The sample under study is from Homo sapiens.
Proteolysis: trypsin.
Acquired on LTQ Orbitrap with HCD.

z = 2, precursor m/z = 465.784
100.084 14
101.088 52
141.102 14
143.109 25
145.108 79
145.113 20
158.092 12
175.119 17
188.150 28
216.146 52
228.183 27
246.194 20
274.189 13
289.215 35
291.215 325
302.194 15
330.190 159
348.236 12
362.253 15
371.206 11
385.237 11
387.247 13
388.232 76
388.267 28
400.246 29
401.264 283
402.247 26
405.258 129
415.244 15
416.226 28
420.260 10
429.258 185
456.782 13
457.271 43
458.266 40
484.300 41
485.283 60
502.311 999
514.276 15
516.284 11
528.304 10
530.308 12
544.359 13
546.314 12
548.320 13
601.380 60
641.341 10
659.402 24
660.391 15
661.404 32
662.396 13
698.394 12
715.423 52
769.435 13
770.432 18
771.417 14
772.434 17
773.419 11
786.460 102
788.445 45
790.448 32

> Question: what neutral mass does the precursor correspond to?
In daltons, 929.553, from (m/z − 1.00728) × 2.

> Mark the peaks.
291.215  y1 +K[+144.1021]
348.236  y2 +G
715.423  y6
216.146  b1 +[+144.1021]-A
274.189  y1-17
401.264  y3-18
402.247  y3-17
698.394  y6-17
188.150  a1
456.782  prec-18(2+)
457.271  prec-17(2+)
145.108  intact tag

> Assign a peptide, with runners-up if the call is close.
#1 [+144.1021]-APQAAGK[+144.1021]	0.85
#2 other	0.15